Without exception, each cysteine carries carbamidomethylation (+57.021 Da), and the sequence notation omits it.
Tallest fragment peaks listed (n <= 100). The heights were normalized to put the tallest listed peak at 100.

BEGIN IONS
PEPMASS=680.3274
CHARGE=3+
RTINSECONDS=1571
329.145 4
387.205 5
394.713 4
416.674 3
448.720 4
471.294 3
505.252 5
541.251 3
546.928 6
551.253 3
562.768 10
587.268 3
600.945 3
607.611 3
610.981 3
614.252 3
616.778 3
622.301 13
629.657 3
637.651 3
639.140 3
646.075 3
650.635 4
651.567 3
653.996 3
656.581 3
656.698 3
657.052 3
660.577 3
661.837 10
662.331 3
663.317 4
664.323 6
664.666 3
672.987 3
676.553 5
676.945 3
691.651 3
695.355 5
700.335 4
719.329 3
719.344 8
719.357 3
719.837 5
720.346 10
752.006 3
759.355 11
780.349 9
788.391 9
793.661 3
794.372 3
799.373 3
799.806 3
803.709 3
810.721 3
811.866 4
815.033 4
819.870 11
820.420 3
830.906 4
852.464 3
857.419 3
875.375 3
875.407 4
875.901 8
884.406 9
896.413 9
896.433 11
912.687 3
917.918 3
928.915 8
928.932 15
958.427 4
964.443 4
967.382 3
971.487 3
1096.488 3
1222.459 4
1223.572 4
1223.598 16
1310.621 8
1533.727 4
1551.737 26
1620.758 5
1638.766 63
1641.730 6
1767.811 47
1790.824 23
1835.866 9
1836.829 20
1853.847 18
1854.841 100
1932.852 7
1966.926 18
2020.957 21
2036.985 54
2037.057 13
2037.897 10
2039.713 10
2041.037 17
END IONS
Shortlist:
1. ALSESNDVVDIHHAGTAM(+15.99)R: 99%
Mods: oxidation on M18; Share of listed intensity explained: 44%; Bond coverage: 13 of 18; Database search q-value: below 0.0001; Precursor neutral mass: 2037.960 Da; Order not fixed by the main ion series: A1-L2, G15-R19
Annotated peaks: NDV internal 329.145; y9 2+ 505.252; y5 551.253; y10 2+ 562.768; y6 622.301; y12 2+ 661.837; y7-CH4SO 695.355; b13-H2O 2+ 700.335; y13 2+ 719.344; y7 759.355; y16-H2O 2+ 875.407; y16-NH3 2+ 875.901; y16 2+ 884.406; y8 896.413; y11 1223.598; y14-H2O 1533.727; y14 1551.737; y15-H2O 1620.758; y15 1638.766; y16 1767.811; y17-H2O 1836.829; y17 1854.841

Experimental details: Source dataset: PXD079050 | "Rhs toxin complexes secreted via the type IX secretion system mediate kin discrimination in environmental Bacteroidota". Organism of origin: Chryseobacterium nematophagum. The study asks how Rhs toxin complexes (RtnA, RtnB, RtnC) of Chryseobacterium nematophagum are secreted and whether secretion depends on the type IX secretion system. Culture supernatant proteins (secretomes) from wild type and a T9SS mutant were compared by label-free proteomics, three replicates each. Conditions of this sample: material: culture supernatant (secreted proteins); time: overnight culture; extract: TCA precipitation. Proteins were proteolysed with trypsin. Data were collected on timsTOF HT.